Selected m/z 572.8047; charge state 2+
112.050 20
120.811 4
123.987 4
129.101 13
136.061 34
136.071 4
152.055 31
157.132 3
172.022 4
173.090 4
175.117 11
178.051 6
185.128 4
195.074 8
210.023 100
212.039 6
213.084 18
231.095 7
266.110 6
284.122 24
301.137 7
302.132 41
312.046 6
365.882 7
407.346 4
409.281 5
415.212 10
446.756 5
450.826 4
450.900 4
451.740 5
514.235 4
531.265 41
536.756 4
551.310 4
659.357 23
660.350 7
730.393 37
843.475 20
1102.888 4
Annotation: {"531.27": "y4", "302.13": "b3", "730.39": "y6", "284.12": "b3-H2O", "659.36": "y5", "843.48": "y7", "213.08": "b2-H2O", "175.12": "y1", "415.21": "b4", "231.10": "b2", "514.24": "y4-NH3", "173.09": "int TA"}
Interpretation: (+42.01)-STALAKPQMR
Confidence: secure
Modified residues: acetylation on the N-terminus; Calculated monoisotopic mass: 1143.6070 Da; Mass error: -10.6 ppm; Intensity explained: 43%; Backbone bonds with an ion: 6 of 9; Protein match: Cytochrome c oxidase subunit 6C (COX6C, P04038); Location: 2-11; Precursor neutral mass: 1143.595 Da

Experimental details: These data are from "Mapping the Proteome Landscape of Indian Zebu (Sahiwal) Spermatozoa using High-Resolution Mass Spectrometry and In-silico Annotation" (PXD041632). Sample species: Bos taurus. Conditions of this sample: strain: Sahiwal; material: spermatozoa. Cleaved with trypsin. The experiment used maXis as its mass spectrometer.